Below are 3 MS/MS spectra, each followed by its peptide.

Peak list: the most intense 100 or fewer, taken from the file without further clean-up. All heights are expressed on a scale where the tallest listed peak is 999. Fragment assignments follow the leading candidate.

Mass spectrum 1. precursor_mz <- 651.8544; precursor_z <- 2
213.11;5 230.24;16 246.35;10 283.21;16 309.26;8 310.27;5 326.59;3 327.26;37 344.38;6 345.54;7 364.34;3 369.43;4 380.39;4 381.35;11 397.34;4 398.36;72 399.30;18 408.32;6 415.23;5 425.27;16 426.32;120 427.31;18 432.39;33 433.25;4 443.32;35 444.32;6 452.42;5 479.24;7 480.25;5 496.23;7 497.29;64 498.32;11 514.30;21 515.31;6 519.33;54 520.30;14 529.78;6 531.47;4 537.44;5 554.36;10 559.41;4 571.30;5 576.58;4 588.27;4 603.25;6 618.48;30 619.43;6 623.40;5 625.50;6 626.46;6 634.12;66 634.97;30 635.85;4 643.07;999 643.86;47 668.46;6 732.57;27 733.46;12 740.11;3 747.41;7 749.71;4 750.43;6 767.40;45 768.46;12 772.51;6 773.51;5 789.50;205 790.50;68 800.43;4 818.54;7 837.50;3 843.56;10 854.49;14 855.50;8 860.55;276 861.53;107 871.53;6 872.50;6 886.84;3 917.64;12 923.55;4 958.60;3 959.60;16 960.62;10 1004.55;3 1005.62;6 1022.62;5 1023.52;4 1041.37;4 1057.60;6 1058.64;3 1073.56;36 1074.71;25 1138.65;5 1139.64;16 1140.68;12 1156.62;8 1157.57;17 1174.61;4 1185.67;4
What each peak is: 643.07 -> precursor-H2O 2+, 860.55 -> y9, 789.50 -> y8, 426.32 -> b4-NH3, 861.53 -> y9 isotope, 790.50 -> y8 isotope, 497.29 -> b5-NH3, 519.33 -> y5, 767.40 -> b8-NH3, 1073.56 -> y11, 443.32 -> b4, 432.39 -> y4, 618.48 -> y6, 732.57 -> y7, 1074.71 -> y11 isotope, 514.30 -> b5, 427.31 -> b4-NH3 isotope, 520.30 -> y5 isotope, 768.46 -> b8-NH3 isotope, 733.46 -> y7 isotope, 498.32 -> b5-NH3 isotope, 619.43 -> y6 isotope, 515.31 -> b5 isotope, 444.32 -> b4 isotope, 433.25 -> y4 isotope
Best candidate: QTNVAGNVSSVVK, probability 99%

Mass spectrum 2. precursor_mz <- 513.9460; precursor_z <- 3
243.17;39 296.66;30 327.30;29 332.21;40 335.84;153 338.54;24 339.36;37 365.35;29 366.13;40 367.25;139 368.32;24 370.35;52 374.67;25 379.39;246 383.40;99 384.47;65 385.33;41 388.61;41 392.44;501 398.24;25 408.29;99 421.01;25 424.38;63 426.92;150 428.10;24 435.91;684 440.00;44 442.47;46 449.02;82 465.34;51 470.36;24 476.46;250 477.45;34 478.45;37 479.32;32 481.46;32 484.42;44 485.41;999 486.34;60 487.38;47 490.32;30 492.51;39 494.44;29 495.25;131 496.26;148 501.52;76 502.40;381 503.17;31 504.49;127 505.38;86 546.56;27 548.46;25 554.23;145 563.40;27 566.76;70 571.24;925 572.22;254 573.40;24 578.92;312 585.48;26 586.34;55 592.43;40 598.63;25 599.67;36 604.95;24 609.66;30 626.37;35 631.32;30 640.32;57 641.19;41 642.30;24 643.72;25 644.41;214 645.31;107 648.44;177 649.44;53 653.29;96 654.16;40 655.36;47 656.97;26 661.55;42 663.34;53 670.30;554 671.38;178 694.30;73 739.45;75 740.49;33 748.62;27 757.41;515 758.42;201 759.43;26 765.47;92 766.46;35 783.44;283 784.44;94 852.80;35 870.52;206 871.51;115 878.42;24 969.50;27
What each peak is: 485.41 -> b9 2+, 571.24 -> y4, 435.91 -> b8 2+, 670.30 -> y5, 757.41 -> b7, 392.44 -> y6 2+, 578.92 -> y9 2+, 783.44 -> y6, 572.22 -> y4 isotope, 476.46 -> b9-H2O 2+, 379.39 -> b7 2+, 644.41 -> b6, 870.52 -> b8, 758.42 -> b7 isotope, 671.38 -> y5 isotope, 335.84 -> y5 2+, 426.92 -> b8-H2O 2+, 554.23 -> y4-NH3, 367.25 -> b4-NH3, 871.51 -> b8 isotope, 645.31 -> b6 isotope, 408.29 -> y3, 653.29 -> y5-NH3, 784.44 -> y6 isotope, 449.02 -> y7 2+, 654.16 -> y5-NH3 isotope, 969.50 -> b9, 368.32 -> b4-NH3 isotope
Best candidate: QVGVPYILVYM[Oxidation]NK, probability 99%

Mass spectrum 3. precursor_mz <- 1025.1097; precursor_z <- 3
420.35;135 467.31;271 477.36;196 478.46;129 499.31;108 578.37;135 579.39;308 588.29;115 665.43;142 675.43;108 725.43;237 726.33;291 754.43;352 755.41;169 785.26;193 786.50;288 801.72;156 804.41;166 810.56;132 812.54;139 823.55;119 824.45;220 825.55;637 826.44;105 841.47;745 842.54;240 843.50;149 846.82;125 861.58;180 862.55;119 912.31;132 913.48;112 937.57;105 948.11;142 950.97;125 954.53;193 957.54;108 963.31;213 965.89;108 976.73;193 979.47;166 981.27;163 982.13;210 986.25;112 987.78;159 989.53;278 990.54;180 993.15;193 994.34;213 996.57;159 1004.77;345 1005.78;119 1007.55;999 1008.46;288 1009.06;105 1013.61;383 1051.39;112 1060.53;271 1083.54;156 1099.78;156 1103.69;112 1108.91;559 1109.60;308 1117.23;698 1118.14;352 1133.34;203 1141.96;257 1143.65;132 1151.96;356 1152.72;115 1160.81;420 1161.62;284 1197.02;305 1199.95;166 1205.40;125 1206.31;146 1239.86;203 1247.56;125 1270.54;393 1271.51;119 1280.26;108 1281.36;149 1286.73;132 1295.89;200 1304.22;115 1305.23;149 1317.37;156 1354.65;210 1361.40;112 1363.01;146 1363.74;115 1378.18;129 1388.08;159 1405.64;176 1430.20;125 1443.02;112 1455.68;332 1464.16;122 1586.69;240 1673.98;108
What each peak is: 841.47 -> y7, 1117.23 -> b19 2+, 1160.81 -> b20 2+, 754.43 -> y6, 467.31 -> y3, 1060.53 -> b18 2+, 842.54 -> y7 isotope, 824.45 -> y7-NH3, 1239.86 -> b22 2+, 954.53 -> y8, 755.41 -> y6 isotope, 1083.54 -> y9, 1363.01 -> y23 2+, 578.37 -> y4-H2O, 810.56 -> y14 2+, 1304.22 -> b23 2+, 986.25 -> y17 2+, 1103.69 -> b9
Best candidate: DAYSNLEYFHTIM[Oxidation]SNGMEISGTEYRE, probability 85%; or anything else, probability 15%

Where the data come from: The study's record names Bathymodiolus thermophilus and Bathymodiolus azoricus. Recorded for this sample: material: gill tissue. For digestion, trypsin was used. MS2 resolution: low (0.5 m/z tolerance).